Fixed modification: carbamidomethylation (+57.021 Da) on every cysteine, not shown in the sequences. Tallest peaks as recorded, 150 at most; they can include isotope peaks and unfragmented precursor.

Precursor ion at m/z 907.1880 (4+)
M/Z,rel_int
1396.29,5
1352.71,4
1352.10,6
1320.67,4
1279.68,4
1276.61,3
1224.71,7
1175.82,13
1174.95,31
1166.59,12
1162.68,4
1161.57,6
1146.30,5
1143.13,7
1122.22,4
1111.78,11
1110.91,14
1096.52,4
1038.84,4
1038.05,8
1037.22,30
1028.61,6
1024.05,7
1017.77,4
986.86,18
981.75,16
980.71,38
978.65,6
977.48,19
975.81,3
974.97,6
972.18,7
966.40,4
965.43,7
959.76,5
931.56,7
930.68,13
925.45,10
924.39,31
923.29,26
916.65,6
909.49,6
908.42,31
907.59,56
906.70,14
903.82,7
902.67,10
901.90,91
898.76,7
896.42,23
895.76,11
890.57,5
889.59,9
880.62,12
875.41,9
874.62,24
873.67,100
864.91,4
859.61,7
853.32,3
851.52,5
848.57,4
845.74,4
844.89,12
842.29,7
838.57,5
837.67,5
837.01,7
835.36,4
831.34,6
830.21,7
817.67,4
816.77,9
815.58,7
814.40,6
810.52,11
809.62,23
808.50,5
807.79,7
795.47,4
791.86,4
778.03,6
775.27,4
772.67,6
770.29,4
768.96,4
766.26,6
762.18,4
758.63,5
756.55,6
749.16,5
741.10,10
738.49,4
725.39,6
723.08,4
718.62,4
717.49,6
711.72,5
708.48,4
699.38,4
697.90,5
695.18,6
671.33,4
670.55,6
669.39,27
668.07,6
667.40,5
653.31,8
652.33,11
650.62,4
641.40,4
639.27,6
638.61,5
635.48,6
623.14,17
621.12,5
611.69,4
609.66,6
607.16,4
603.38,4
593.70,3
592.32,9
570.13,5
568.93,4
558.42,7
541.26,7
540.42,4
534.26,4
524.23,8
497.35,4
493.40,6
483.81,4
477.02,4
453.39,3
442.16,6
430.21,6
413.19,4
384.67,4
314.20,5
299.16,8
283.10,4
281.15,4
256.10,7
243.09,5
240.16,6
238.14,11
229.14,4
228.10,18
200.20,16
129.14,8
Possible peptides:
1. NLAGGQQPASPGTVGAM(+15.99)NNVGAGQGVGNKPGSDQTSSAK (almost certain, 99%)
Chemical formula: C146H241N49O57S | Monoisotopic mass: 3624.7187 Da | Protein: Exopolysaccharide production protein YjbE (BK022_15175, A0A1S1P7Y3) | Observed mass: 3624.723 Da | Order not shown by the fragments: N1-L2, P8-A9, P11-T13, G15-A16, G23-V26, G27-K29, G31-Q34, T35-K39
Peak annotations: 873.67 [y19^2+], 901.90 [y29^3+], 1174.95 [y25^2+], 924.39 [b10], 1037.22 [y22^2+], 669.39 [b7], 923.29 [y20^2+], 809.62 [y17^2+], 896.42 [a10], 977.48 [y10], 986.86 [y32^3+], 228.10 [b2], 200.20 [a2 or y2-H2O], 1110.91 [y23^2+], 930.68 [y30^3+], 844.89 [y18^2+], 1166.59 [b26-H2O^2+], 880.62 [y9], 652.33 [b7-NH3], 925.45 [b10 13C], 816.77 [y26^3+], 299.16 [b3], 129.14 [y1-H2O], 541.26 [b6], 978.65 [y10 13C], 493.40 [y5], 670.55 [b7 13C], 413.19 [b5], 1276.61 [y13]

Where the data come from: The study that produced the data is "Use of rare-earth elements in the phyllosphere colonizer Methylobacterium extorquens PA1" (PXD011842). Taxonomy: Methylorubrum extorquens PA1. Sample conditions: strain: PA1; material: bacterial cells; setting: in planta (Arabidopsis thaliana phyllosphere). Proteolysis: trypsin. Instrument: Orbitrap Fusion; fragmentation: HCD. Fragment tolerance: 0.5 m/z.